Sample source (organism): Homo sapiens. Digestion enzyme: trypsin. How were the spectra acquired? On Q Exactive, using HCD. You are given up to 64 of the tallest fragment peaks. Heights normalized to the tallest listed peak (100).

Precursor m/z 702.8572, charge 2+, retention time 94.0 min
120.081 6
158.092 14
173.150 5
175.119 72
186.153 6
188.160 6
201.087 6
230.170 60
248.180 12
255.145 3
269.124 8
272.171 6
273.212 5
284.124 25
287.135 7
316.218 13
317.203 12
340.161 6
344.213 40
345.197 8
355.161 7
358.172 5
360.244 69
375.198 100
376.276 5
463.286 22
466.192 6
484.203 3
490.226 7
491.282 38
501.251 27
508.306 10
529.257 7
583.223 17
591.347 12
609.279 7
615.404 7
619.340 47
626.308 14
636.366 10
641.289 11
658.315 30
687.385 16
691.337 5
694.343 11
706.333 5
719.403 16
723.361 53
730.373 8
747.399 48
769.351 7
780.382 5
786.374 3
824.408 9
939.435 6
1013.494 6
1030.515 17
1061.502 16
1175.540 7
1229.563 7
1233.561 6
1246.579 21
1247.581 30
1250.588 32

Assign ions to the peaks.
y1 +R 175.119; y3 +AE 375.198; y4 +D 490.226; y6 +PA 658.315; y7 +Q 786.374; y9 +FQ 1061.502; b1 +[+229.1629]-N 344.213; b2 +F 491.282; b3 +Q 619.340; b4 +Q 747.399; b7 +PAD 1030.515; y1-NH3 158.092; y2-NH3 287.135; y3-NH3 358.172; y6-NH3 641.289; y7-NH3 769.351; b4-NH3 730.373; b7-NH3 1013.494; a1 316.218; a2 463.286; a3 591.347; a4 719.403; parent-NH3++ 694.343; internal AE 201.087; internal PAD 284.124; internal PADA 355.161; internal PADAE 484.203; immonium F 120.081; tag ion 230.170

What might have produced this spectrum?
[+229.1629]-NFQQPADAER
Probability correct: 99%
Alternatives: none